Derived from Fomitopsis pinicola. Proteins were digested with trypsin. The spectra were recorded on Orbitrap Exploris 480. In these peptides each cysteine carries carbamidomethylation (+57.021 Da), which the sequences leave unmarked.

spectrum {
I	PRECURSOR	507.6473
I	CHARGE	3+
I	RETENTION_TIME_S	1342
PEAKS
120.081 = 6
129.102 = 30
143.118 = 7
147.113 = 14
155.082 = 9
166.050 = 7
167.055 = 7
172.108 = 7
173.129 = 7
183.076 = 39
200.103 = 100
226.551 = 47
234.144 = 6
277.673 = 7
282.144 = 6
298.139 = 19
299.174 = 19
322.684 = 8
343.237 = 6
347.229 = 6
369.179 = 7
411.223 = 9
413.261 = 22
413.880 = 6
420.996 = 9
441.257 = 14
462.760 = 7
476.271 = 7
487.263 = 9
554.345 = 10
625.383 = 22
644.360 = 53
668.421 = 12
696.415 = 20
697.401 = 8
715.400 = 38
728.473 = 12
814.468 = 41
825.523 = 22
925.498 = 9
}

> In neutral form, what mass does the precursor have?
(m/z − 1.00728) × 3 = 1519.920 Da.

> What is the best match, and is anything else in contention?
{"RGQVIAAPGSIKPVK": 0.99}

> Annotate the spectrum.
- y1-H2O+, 129.10
- y1+, 147.11
- b5++, 277.67
- y3+, 343.24
- y8++, 413.26
- b4+, 441.26
- b5+, 554.35
- b6+, 625.38
- a7+, 668.42
- b7+, 696.42
- y7+, 728.47
- y8+, 825.52
Likely interfering peptide: AQVAPAELSK (2+, m/z 507.29): b2+ 200.10, y2+ 234.14, b3+ 299.17, y3+ 347.23, y4+ 476.27, y6+ 644.36, y7+ 715.40, y8+ 814.47